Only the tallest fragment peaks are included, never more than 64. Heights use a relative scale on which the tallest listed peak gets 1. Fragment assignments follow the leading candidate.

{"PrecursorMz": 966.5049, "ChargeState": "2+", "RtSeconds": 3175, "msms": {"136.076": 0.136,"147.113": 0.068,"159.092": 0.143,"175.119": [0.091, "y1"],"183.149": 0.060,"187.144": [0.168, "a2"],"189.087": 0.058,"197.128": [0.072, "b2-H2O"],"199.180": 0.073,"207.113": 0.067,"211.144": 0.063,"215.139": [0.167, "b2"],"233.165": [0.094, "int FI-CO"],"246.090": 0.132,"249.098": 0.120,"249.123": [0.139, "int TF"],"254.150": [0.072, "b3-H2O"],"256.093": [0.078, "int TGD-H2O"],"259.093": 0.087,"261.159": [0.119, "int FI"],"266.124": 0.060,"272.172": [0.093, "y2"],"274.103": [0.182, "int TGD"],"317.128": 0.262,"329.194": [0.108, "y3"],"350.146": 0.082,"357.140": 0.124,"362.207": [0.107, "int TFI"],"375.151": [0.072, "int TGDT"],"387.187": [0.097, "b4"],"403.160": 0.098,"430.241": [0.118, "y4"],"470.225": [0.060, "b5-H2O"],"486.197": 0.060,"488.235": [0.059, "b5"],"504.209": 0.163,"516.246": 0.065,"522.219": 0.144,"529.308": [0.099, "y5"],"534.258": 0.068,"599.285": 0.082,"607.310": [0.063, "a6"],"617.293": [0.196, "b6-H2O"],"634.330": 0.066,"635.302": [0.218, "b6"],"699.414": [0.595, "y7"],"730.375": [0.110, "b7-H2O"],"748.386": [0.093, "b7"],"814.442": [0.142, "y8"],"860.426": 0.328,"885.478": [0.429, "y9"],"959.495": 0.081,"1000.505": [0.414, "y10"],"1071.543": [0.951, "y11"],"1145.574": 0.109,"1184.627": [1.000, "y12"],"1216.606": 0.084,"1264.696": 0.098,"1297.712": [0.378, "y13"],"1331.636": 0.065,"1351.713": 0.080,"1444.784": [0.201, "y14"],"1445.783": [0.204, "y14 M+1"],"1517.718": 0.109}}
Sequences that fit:
1. ITGDTFIIADADGLVTGPR [99%]
Modified residues: none | Chemical formula: C85H138N22O29 | Calculated mass: 1931.0000 Da | Explained intensity: 68% | Backbone bonds with an ion: 15 of 18 | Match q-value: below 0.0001 | Organism: Aliivibrio salmonicida | Observed mass: 1930.995 Da | Residues the ladder does not order: I1-T2, G3-D4, G13-L14
Probable second peptide in the scan: MNAVWDAWVPEGYAPAR/2 at m/z 966.96, with b2 246.090, b3 317.128, y6 634.330, y8 860.426, y9 959.495, y10 1145.574, y11 1216.606, y12 1331.636, y13 1517.718

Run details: The sample comes from Aliivibrio salmonicida LFI1238. Recorded for this sample: strain: LFI1238; medium: minimal medium with 1% beta-chitin as sole carbon source; time: mid-exponential phase. Cleaved with trypsin. Fragmentation was carried out by HCD, with Q Exactive as the instrument.